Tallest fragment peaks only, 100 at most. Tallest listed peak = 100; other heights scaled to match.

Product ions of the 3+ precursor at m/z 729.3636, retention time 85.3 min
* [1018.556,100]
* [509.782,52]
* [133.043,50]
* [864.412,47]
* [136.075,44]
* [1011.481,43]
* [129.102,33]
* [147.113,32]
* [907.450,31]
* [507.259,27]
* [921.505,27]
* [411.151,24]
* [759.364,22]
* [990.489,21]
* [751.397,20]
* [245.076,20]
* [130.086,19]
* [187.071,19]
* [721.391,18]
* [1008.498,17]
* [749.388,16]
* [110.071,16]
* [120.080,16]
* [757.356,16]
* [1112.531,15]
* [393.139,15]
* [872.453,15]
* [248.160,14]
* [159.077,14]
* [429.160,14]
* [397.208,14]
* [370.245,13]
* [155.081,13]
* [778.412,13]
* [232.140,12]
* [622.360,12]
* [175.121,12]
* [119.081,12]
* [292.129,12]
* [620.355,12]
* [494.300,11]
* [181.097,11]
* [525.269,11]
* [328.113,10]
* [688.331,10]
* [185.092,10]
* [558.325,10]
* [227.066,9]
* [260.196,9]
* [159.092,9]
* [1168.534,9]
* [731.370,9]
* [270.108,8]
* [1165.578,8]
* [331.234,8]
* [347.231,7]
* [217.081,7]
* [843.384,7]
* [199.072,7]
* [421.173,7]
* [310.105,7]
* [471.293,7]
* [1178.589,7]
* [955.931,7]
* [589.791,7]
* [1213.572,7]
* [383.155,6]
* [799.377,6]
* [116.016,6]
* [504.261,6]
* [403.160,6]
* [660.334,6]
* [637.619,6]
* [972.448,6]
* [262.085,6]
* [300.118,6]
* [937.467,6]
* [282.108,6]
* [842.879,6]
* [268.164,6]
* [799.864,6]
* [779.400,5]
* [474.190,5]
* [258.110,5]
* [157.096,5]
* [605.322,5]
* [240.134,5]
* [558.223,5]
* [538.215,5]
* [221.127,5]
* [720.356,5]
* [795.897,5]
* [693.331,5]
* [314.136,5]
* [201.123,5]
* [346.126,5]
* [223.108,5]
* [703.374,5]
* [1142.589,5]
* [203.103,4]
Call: KQITSYGETC(+57.02)PGLEQYAIK (99%)
Monoisotopic mass: 2185.0725 Da
Explained intensity: 57%
Cleavages seen: 15 of 18
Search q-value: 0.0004
Observed mass: 2185.069 Da
Termini: one end was not made by the enzyme
Fragment annotation: [(120.080, "b2-H2O++"), (129.102, "y1-H2O+"), (130.086, "y1-NH3+"), (133.043, "C(cam) immonium"), (136.075, "Y immonium"), (147.113, "y1+"), (155.081, "internal PG"), (159.077, "internal GE-CO"), (187.071, "internal GE"), (240.134, "b2-NH3+"), (258.110, "internal EQ"), (260.196, "y2+"), (262.085, "internal TC(+57.02)"), (268.164, "internal PGL"), (292.129, "internal QY"), (331.234, "y3+"), (370.245, "b3+"), (397.208, "internal PGLE"), (403.160, "internal EQY-H2O"), (421.173, "internal EQY"), (471.293, "b4+"), (494.300, "y4+"), (509.782, "y9++"), (525.269, "internal PGLEQ"), (558.325, "b5+"), (589.791, "y10++"), (605.322, "y5-NH3+"), (622.360, "y5+"), (688.331, "internal PGLEQY"), (703.374, "b6-H2O+"), (721.391, "b6+"), (751.397, "y6+"), (778.412, "b7+"), (907.450, "b8+"), (921.505, "y8+"), (990.489, "b9-H2O+"), (1008.498, "b9+"), (1011.481, "b18-H2O++"), (1018.556, "y9+"), (1168.534, "b10+"), (1178.589, "y10+")]

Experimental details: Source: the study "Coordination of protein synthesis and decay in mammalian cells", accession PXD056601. The sample under study is from Mus musculus. The digest was prepared with trypsin. The mass spectrometer used was Orbitrap Exploris 480, with HCD as the fragmentation method.